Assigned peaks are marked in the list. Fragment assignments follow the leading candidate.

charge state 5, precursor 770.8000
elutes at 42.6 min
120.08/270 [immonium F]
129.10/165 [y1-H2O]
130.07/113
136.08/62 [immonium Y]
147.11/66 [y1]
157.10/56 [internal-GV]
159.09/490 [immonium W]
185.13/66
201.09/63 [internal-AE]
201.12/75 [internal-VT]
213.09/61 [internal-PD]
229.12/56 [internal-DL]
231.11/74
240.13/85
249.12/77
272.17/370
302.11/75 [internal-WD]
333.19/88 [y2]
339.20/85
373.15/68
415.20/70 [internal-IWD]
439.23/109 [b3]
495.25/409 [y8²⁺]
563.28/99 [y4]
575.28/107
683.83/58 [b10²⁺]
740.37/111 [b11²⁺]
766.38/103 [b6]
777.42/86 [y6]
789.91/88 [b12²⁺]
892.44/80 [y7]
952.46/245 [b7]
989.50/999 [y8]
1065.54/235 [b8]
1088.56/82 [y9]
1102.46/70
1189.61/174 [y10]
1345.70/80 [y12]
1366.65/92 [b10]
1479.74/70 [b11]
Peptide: KYFPETWIWDLVVVN[Deamidated]SAGVAEVGVTVPDTITEWK - more likely than not; or KYFPETWIWDLVVVNSAGVAEVGVTVPDTITEWK with an M+1 precursor - less likely
The 1 Da shift has two readings: isotope or deamidation.
Protein: Alpha-2-macroglobulin (A2M, P01023)
Species: Homo sapiens
Observed mass: 3848.964 Da

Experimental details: Sample: Homo sapiens. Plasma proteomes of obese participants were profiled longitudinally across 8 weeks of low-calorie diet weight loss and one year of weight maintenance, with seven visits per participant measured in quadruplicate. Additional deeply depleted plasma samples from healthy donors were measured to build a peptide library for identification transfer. Sample conditions: material: blood plasma; clinical group: obesity; extract: undepleted plasma digest. Protease used: trypsin. Ion dissociation was performed by HCD.